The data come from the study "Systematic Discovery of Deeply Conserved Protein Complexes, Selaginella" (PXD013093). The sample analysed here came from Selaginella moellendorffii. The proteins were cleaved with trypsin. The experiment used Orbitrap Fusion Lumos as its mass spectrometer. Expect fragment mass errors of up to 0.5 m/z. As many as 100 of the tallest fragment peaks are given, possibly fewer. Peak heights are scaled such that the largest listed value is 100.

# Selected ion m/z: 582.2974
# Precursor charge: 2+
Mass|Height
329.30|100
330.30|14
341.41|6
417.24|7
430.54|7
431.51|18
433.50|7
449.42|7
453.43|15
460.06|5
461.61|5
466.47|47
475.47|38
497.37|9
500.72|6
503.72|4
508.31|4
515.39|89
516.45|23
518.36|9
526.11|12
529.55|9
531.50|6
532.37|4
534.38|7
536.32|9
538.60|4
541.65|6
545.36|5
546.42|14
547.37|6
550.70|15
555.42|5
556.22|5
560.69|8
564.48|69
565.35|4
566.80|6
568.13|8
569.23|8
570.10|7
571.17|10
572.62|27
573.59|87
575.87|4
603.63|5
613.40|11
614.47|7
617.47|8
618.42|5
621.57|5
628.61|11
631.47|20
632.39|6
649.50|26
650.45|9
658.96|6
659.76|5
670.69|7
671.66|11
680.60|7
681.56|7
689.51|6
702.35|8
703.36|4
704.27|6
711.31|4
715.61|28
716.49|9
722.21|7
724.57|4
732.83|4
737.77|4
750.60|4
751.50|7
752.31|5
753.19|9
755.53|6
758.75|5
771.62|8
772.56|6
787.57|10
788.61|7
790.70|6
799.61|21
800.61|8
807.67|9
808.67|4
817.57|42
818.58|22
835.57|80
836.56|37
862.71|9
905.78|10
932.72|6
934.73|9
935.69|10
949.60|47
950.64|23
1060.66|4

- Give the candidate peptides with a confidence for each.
  1. ITSM[Oxidation]SLWPGR | near certain

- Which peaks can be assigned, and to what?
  {"y3": 329.30, "y4": 515.39, "precursor-H2O++": 573.59, "b7": 835.57, "y8": 949.60, "b7-H2O": 817.57, "y8++": 475.47, "b7 M+1": 836.56, "y6": 715.61, "b6": 649.50, "y8 M+1": 950.64, "y4 M+1": 516.45, "b7-H2O M+1": 818.58, "b6-H2O": 631.47, "y9++": 526.11, "y5": 628.61, "b5-H2O": 518.36, "y6 M+1": 716.49, "b5": 536.32, "y7": 862.71, "y4-H2O": 497.37, "b6 M+1": 650.45, "b4": 449.42, "b6-H2O M+1": 632.39}

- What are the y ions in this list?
  y3, y4, y5, y6, y7, y8 and y9.

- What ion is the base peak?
  m/z 329.30 is y3: the last 3 residues (PGR), charge 1+.

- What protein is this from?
  Jacalin-type lectin domain-containing protein (SELMODRAFT_417619, D8S316), residues 78 to 87.